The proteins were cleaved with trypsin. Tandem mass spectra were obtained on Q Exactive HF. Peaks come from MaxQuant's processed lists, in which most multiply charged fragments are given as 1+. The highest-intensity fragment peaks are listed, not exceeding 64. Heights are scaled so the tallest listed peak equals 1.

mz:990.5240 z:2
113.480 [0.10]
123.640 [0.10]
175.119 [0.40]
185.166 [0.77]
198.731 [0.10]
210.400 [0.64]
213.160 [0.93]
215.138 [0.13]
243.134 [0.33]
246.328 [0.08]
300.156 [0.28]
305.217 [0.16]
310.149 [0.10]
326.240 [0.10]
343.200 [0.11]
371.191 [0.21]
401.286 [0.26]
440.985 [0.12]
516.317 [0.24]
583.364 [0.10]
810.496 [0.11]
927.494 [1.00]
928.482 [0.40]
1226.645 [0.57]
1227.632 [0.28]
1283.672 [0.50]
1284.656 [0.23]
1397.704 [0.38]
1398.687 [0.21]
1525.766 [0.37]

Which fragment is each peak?
y1 +R = 175.119, y3 +IL = 401.286, y4 +D = 516.317, y8 = 927.494, y11 +PTT = 1226.645, y12 +G = 1283.672, y13 +N = 1397.704, y15 +GA = 1525.766, b2 +LV = 213.160, b3 +I = 326.240, a2 = 185.166, int(IE-CO) = 215.138, int(IE) = 243.134, int(IEG) = 300.156, int(IEGA) = 371.191

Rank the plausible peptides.
LVIEGANGPTTPQADDILR
Chance of being right: 99%

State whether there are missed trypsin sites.
There are none.

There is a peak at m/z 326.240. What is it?
The ion b3 accounts for m/z 326.240: the first 3 residues (LVI), charge 1+.